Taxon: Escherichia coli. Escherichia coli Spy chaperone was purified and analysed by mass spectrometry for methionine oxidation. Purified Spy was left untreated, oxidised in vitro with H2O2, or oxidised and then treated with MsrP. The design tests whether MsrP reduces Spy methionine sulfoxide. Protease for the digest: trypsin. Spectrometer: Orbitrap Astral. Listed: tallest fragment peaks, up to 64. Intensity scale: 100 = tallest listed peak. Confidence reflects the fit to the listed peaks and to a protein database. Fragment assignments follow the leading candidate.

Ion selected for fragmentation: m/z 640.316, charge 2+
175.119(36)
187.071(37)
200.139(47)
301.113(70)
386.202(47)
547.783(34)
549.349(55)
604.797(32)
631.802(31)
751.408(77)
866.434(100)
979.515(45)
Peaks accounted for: {"y1": 175.119, "y4": 549.349, "y6": 751.408, "y7": 866.434, "y8": 979.515, "y10^2": 604.797, "b2": 187.071, "b3": 301.113, "precursor-NH3^2": 631.802}
Peptide: ADNLDSDFKVR
Match probability: 0.99
Formula: C54H86N16O20; Calculated mass: 1278.6204 Da; Intensity explained: 79%; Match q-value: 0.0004; Protein's organism: Escherichia coli; Measured neutral mass: 1278.617 Da; Peptide ends: one end was not made by the enzyme